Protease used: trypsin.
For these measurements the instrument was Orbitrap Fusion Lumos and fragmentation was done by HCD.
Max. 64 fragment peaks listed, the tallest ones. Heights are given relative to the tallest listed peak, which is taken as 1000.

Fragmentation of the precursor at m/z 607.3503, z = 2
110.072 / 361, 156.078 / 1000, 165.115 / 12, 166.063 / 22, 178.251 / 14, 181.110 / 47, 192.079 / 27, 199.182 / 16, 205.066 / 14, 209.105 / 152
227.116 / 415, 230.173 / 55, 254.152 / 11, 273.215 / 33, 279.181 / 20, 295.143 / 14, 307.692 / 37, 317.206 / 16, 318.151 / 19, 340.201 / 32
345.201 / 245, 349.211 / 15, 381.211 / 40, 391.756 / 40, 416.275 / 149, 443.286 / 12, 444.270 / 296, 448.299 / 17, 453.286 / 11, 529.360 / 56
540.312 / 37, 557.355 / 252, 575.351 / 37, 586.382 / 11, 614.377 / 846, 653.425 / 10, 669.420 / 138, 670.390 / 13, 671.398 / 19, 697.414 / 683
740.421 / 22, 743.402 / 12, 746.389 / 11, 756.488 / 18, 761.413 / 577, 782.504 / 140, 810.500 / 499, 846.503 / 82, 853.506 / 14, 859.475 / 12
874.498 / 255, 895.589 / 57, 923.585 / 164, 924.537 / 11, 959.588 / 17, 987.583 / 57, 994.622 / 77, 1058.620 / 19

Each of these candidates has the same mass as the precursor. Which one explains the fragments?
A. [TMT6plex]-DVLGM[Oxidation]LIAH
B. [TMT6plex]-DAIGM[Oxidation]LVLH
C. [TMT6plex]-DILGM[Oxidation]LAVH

[TMT6plex]-DVLGM[Oxidation]LIAH, choice A.

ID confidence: very high
Ions assigned: 110.07 [imm. H], 156.08 [y(1)], 205.07 [internal-GM[Oxidation]], 209.11 [y(2)-H2O], 227.12 [y(2)], 230.17 [whole tag], 317.21 [a(1)], 318.15 [internal-LGM[Oxidation]], 340.20 [y(3)], 345.20 [b(1)], 416.28 [a(2)], 444.27 [b(2)], 453.29 [y(4)], 529.36 [a(3)], 557.36 [b(3)], 575.35 [prec-CH4SO^2], 586.38 [a(4)], 614.38 [b(4)], 697.41 [b(5)-CH4SO], 743.40 [b(5)-H2O], 761.41 [b(5)], 810.50 [b(6)-CH4SO], 846.50 [a(6)], 874.50 [b(6)], 923.59 [b(7)-CH4SO], 959.59 [a(7)], 987.58 [b(7)], 994.62 [b(8)-CH4SO], 1058.62 [b(8)]